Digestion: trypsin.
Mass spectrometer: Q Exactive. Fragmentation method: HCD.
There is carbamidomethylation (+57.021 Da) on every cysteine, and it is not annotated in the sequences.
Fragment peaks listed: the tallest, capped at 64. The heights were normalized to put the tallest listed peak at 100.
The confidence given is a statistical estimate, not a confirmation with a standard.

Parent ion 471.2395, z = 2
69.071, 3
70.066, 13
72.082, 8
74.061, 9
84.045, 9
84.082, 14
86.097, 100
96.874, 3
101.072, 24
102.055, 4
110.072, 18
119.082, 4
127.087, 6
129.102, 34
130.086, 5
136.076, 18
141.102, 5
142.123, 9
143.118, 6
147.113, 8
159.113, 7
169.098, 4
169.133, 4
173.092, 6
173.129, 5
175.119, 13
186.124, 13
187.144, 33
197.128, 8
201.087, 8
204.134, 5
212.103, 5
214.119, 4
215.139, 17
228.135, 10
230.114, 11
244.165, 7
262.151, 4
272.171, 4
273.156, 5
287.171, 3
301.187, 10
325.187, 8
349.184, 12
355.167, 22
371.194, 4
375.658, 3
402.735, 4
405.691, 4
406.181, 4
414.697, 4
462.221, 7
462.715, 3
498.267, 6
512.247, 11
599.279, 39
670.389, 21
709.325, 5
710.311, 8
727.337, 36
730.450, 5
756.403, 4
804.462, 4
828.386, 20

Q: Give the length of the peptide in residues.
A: 8 residues.

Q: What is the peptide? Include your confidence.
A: ITQSYSSR - very strong

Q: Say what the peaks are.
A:
86.097: imm L/I
599.279: y5
727.337: y6
187.144: a2
101.072: imm Q
355.167: y6-H2O 2+
828.386: y7
136.076: imm Y
215.139: b2
175.119: y1
349.184: y3
512.247: y4
230.114: internal-TQ
74.061: imm T
84.045: imm Q-NH3
325.187: b3-H2O
710.311: y6-NH3
197.128: b2-H2O
709.325: y6-H2O
212.103: internal-TQ-H2O
262.151: y2
406.181: y7-NH3 2+
414.697: y7 2+
405.691: y7-H2O 2+

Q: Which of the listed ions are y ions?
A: y1, y2, y3, y4, y5, y6 and y7.

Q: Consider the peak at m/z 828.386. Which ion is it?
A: m/z 828.386 is y7: the last 7 residues (TQSYSSR), charge 1+.